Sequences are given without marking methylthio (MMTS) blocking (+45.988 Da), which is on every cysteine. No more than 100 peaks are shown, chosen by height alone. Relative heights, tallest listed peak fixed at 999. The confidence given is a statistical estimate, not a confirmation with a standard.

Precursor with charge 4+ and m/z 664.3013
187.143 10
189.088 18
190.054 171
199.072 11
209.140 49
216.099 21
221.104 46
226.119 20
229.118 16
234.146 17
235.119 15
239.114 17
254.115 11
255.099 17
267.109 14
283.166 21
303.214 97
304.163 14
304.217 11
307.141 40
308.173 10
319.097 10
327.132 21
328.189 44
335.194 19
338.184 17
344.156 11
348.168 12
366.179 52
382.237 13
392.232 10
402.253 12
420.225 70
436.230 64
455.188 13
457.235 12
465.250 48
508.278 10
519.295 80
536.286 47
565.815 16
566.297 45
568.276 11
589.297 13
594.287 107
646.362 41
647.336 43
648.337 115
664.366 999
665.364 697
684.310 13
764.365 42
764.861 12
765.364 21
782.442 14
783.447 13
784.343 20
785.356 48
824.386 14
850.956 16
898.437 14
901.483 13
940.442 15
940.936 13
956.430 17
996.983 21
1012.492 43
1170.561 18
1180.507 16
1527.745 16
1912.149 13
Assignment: (+42.01)-M(+15.99)ESQQLSQHPHISHGSACASVTSK
Estimated probability: 90%
Intensity explained: 11%
Bonds covered: 9 of 23
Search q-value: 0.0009
Precursor neutral mass: 2653.176 Da
Ion assignments: 234.146 y2; 335.194 y3; 956.430 y10; 1180.507 y12; 764.365 y15++; 940.442 y18++; 996.983 y19++; 190.054 b1; 319.097 b2; 824.386 y16-NH3++; 255.099 b2-CH4SO; 764.861 y15++ isotope; 765.364 y15++ 2nd isotope; 940.936 y18++ isotope

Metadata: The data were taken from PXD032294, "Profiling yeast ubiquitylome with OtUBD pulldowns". Sample source (organism): Saccharomyces cerevisiae. Yeast grown in YPD to mid-log phase and lysed by cryogrinding with NEM. Lysate was native or urea-denatured, then pulled down with OtUBD or control resin and eluted with glycine pH 2.5. Proteins were MMTS-alkylated, trypsin-digested and analysed by LC-MS/MS on a Q Exactive. The sample: material: whole cell lysate, affinity pulldown eluate; medium: YPD; time: mid-exponential phase. Cleavage enzyme: trypsin. The spectra were recorded on Q Exactive.